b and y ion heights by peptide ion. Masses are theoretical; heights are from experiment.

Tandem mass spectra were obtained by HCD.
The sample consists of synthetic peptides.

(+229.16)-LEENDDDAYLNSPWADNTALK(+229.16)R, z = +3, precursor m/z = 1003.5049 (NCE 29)
175.119 240 y1
266.692 30 y2^2
343.254 230 b1
409.276 60 y5^2
466.298 999 y6^2
472.297 290 b2
523.811 40 y7^2
532.377 40 y2
559.330 80 y8^2
601.339 210 b3
645.461 40 y3
700.896 779 y10^2
715.382 100 b4
716.498 60 y4
744.412 340 y11^2
801.433 230 y12^2
817.546 70 y5
830.409 320 b5
857.976 220 y13^2
931.589 250 y6
939.507 150 y14^2
945.436 310 b6
975.026 400 y15^2
1032.539 180 y16^2
1046.616 210 y7
1060.463 809 b7
1090.053 200 y17^2
1117.653 260 y8
1131.500 989 b8
1147.566 50 y18^2
1204.588 70 y19^2
1269.109 70 y20^2
1294.564 699 b9
1303.732 150 y9
1333.630 140 y21^2
1400.785 719 y10
1407.648 210 b10
1417.698 240 b21^2
1487.817 230 y11
1521.691 220 b11
1601.860 220 y12
1608.723 190 b12
1714.944 90 y13

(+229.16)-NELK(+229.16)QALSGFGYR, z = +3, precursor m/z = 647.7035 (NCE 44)
175.119 859 y1
338.182 80 y2
344.213 539 b1
395.204 140 y3
472.302 370 b4^2
473.256 999 b2
536.332 609 b5^2
542.272 100 y4
571.850 519 b6^2
586.340 420 b3
599.294 230 y5
628.392 220 b7^2
671.908 170 b8^2
678.385 50 y10^2
686.326 330 y6
700.419 180 b9^2
734.927 50 y11^2
773.953 40 b10^2
799.410 230 y7
870.447 330 y8
883.996 50 b12^2
943.598 50 b4
998.505 270 y9
1071.656 50 b5
1142.693 20 b6
1355.763 40 y10

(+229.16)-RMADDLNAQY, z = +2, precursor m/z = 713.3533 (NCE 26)
182.081 50 y1
310.140 70 y2
386.271 30 b1
409.705 310 b5^2
466.247 50 b6^2
523.269 320 b7^2
558.787 360 b8^2
608.304 70 y5
622.816 999 b9^2
703.376 150 b4
723.331 30 y6
818.403 240 b5
931.487 40 b6
1045.530 180 b7
1116.567 290 b8
1244.625 40 b9

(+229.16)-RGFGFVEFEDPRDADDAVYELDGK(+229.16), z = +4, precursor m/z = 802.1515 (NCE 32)
274.666 20 y3^2
331.208 20 y4^2
376.276 70 y1
386.271 10 b1
397.729 10 b5^2
433.297 470 y2
447.263 20 b6^2
477.261 10 y6^2
511.785 70 b7^2
548.324 569 y3
585.319 30 b8^2
649.840 50 b9^2
656.653 20 b15^3
661.408 350 y4
694.995 90 b16^3
707.354 999 b10^2
718.674 160 b17^3
751.697 150 b18^3
790.451 210 y5
794.451 10 b5
806.052 70 b19^3
849.066 110 b20^3
891.444 20 b13^2
893.519 10 b6
896.949 549 y14^2
925.103 10 b22^3
953.514 140 y6
984.476 40 b15^2
1022.562 30 b7
1041.990 110 b16^2
1077.508 260 b17^2
1092.518 10 y17^2
1123.620 40 y8
1127.042 350 b18^2
1208.574 60 b19^2
1238.647 20 y9
1273.095 90 b20^2
1413.700 260 b10

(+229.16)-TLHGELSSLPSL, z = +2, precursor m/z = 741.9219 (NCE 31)
110.071 20 immonium H
132.102 20 y1
219.134 120 y2
316.187 999 y3
331.218 20 b1
429.271 50 y4
440.758 390 b6^2
444.302 50 b2
484.274 250 b7^2
527.790 210 b8^2
581.361 120 b3
584.332 70 b9^2
638.382 40 b4
767.425 110 b5
880.509 80 b6
967.541 80 b7
1054.573 170 b8
1167.657 250 b9

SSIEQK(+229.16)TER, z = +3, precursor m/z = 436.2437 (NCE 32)
175.071 70 b2
175.119 120 y1
304.162 20 y2
381.737 100 y4^2
405.209 50 y3
445.766 330 y5^2
510.288 999 y6^2
566.830 569 y7^2
610.346 190 y8^2

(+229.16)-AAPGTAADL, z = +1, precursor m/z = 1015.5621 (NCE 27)
301.207 240 b1
372.244 999 b2
469.297 40 b3
526.319 70 b4
627.366 200 b5
644.325 799 y7
698.403 270 b6
715.362 290 y8
769.441 230 b7
884.468 599 b8

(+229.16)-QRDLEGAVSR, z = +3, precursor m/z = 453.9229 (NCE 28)
175.119 450 y1
257.669 230 b2^2
262.151 160 y2
315.182 999 b3^2
361.219 180 y3
371.724 50 b4^2
432.257 90 y4
436.245 420 b5^2
464.756 140 b6^2
489.278 919 y5
500.275 410 b7^2
501.770 70 y9^2
549.809 440 b8^2
593.325 340 b9^2
618.321 300 y6
731.405 230 y7
846.432 60 y8

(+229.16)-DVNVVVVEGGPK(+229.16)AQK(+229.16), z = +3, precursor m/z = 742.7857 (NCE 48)
345.197 999 b1
376.276 200 y1
444.266 330 b2
504.334 100 y2
515.345 20 y5^2
543.855 10 y6^2
558.308 989 b3
572.366 20 y7^2
575.371 110 y3
657.377 430 b4
756.445 240 b5
855.514 90 b6
954.582 10 b7
1029.682 10 y5
1143.725 20 y7

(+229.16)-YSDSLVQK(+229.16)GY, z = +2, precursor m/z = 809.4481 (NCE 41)
393.234 350 b1
480.266 140 b2
595.292 999 b3
596.361 210 y3
682.325 719 b4
690.400 30 b8^2
718.911 20 b9^2
724.419 240 y4
795.409 539 b5
823.488 130 y5
894.477 270 b6
936.572 20 y6
1022.536 130 b7
1138.631 20 y8
1225.663 60 y9